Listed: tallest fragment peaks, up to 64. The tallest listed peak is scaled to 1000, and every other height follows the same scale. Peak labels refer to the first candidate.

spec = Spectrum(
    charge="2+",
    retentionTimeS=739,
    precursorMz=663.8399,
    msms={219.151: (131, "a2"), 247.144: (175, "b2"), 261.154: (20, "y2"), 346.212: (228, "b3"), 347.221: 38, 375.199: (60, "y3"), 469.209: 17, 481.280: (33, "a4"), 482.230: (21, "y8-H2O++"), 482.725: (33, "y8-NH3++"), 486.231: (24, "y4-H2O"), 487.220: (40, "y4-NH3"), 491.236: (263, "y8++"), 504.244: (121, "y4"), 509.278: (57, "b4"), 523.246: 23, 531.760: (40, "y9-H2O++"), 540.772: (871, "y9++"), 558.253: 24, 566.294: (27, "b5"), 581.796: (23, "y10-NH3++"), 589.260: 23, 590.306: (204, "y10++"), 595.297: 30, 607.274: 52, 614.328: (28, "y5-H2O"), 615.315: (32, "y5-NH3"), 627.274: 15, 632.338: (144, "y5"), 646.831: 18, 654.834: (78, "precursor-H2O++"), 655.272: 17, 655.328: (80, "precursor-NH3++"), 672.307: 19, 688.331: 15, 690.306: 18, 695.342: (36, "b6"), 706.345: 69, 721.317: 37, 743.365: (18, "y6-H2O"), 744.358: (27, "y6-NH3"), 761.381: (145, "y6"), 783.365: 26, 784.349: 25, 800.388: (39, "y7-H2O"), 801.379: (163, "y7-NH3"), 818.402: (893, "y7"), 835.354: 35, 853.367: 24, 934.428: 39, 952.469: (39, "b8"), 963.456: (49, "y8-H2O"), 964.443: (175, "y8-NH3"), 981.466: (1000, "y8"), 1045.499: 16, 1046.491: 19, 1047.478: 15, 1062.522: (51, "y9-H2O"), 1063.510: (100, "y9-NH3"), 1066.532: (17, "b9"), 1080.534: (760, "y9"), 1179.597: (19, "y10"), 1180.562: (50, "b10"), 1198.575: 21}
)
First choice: FVVYGEKENNK
Estimated confidence: 0.99
Also possible: none
Elemental formula: C60H91N15O19
Calculated monoisotopic mass: 1325.6616 Da
Cleavages seen: 10 of 10
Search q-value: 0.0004
Neutral mass: 1325.665 Da
Order taken from the database: none

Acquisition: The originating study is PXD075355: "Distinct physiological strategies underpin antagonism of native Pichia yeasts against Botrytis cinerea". The study's record names Pichia kudriavzevii and Pichia kluyveri. The sample: material: cells from culture; treatment: mono-culture. Cleaved with trypsin. The instrument was timsTOF Pro.